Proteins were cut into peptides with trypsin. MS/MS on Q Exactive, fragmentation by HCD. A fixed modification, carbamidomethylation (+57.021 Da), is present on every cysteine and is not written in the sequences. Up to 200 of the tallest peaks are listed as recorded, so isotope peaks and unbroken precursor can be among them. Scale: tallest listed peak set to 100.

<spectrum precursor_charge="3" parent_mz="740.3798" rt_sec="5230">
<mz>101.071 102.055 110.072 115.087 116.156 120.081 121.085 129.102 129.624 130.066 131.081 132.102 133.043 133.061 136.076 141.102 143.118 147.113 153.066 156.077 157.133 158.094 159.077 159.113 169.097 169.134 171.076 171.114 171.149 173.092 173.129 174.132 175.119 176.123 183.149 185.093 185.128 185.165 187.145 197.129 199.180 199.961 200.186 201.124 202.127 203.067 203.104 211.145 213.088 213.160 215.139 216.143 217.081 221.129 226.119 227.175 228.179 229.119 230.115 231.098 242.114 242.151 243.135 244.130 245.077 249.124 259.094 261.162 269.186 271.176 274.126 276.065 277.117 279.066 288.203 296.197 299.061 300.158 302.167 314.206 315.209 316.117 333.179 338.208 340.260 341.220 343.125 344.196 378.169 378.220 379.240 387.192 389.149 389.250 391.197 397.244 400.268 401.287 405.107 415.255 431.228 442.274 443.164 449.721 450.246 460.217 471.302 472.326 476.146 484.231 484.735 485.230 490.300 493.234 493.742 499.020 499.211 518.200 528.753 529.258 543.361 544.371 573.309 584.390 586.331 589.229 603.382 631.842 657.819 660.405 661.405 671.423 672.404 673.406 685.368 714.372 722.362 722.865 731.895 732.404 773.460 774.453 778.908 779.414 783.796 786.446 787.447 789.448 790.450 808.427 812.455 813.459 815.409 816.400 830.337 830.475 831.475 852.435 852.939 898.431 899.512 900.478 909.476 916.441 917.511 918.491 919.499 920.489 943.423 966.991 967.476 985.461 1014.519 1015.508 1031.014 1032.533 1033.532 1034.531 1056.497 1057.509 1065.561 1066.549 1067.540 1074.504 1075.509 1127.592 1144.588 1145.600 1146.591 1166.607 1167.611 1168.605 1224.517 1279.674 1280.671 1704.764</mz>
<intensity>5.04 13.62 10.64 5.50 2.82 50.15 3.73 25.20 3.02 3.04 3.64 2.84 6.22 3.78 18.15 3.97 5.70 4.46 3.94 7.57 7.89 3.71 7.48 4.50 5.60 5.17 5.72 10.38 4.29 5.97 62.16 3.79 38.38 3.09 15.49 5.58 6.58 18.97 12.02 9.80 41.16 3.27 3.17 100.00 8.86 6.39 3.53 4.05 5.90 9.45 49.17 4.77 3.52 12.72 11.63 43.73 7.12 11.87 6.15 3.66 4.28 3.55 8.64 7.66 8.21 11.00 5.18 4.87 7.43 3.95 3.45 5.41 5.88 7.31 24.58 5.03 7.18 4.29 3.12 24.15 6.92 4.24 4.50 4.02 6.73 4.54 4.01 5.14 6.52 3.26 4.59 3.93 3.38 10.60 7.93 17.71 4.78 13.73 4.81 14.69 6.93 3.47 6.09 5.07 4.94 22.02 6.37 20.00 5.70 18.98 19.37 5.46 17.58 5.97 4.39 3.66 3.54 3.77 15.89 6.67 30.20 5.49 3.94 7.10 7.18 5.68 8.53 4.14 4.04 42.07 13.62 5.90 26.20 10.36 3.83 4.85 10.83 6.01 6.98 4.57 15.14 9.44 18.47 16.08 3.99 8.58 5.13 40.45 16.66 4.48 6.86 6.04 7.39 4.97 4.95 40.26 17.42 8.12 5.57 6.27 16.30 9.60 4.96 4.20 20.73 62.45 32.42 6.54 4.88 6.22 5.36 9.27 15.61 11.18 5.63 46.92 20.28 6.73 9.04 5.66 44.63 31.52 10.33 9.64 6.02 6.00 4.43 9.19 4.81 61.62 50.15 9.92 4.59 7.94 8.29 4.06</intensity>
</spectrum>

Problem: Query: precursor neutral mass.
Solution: In daltons, 2218.118, from (m/z − 1.00728) × 3.

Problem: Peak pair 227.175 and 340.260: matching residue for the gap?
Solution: The gap amounts to 113.085; the matching residue is leucine or isoleucine (L/I) at residue mass 113.084.

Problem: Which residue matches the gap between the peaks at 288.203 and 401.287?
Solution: The spacing comes out at 113.084. That corresponds to leucine or isoleucine (L/I), residue mass 113.084.

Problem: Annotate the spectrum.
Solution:
- 175.119: y1
- 288.203: y2
- 401.287: y3
- 472.326: y4
- 543.361: y5
- 672.404: y6
- 773.460: y7
- 830.475: y8
- 917.511: y9
- 1032.533: y10
- 573.309: y11²⁺
- 227.175: b2
- 340.260: b3
- 916.441: b8
- 158.094: y1-NH3
- 271.176: y2-NH3
- 378.220: y7-H2O²⁺
- 900.478: y9-NH3
- 450.246: y9-H2O²⁺
- 1014.519: y10-H2O
- 1015.508: y10-NH3
- 898.431: b8-H2O
- 985.461: b9-H2O
- 1056.497: b10-H2O
- 199.180: a2
- 300.158: internal ALD
- 316.117: internal DEA
- 389.149: internal ICD
- 405.107: internal CDE
- 476.146: internal CDEA
- 102.055: imm(E)
- 133.043: imm(C(cam))
- 176.123: y1 M+1
- 228.179: b2 M+1
- 673.406: y6 M+1
- 831.475: y8 M+1
- 1033.532: y10 M+1
- 1034.531: y10 M+2
- 1057.509: b10-H2O M+1

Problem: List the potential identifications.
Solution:
1) LLICDEATSALDSGTEAAILR 99%
Probable second peptide in the scan: SLITFEEGLTTLR, 2+, precursor 740.41. Ions: b2 201.124, b3 314.206, y3 389.250, b4 415.255, y4 490.300, y5 603.382, y6 660.405, y7 789.448, y8 918.491, y9 1065.561, y10 1166.607